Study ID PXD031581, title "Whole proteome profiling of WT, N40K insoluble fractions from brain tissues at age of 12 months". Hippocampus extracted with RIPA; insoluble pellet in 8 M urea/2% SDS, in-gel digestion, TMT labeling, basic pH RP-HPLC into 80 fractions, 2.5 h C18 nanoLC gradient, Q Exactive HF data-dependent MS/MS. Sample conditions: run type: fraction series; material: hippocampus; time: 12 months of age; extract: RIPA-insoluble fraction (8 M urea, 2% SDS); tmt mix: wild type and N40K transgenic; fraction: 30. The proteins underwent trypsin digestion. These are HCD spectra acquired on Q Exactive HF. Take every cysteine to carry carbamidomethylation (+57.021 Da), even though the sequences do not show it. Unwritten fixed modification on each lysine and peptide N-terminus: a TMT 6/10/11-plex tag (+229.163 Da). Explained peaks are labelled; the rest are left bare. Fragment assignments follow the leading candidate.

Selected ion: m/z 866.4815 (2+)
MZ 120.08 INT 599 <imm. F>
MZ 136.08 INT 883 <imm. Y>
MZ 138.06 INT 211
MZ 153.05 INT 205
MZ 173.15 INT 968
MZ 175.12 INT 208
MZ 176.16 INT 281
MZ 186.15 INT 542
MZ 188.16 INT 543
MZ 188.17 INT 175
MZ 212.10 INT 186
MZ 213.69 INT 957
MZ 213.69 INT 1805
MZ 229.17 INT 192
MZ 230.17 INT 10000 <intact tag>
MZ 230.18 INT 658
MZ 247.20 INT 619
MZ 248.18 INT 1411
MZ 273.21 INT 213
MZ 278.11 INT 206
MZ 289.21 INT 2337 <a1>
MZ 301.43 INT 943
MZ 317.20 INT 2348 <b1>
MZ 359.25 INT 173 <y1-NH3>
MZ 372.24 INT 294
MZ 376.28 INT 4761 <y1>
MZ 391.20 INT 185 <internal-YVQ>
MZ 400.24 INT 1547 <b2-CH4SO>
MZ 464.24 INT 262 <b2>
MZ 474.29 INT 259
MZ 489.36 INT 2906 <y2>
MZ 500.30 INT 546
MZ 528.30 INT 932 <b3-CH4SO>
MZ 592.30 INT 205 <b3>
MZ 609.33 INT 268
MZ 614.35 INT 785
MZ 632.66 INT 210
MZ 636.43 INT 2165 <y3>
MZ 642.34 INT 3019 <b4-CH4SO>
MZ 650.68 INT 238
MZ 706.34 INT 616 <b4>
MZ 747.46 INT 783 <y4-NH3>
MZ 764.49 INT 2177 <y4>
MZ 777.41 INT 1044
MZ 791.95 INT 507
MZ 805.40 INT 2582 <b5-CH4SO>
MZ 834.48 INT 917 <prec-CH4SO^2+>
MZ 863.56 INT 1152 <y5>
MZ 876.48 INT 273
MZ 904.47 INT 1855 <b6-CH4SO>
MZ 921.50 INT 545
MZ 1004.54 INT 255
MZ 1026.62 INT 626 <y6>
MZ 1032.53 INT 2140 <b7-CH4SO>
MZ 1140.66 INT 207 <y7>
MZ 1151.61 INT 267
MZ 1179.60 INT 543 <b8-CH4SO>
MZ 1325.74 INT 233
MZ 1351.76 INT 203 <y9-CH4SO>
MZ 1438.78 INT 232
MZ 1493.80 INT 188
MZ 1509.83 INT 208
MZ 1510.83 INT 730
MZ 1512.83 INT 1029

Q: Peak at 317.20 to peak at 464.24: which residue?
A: A gap of 147.04 fits methionine (M) with oxidation, residue mass 147.04.

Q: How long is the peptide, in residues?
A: It has 10 residues.

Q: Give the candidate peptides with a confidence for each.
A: SM[Oxidation]QNYVQFLK (very high, 99%)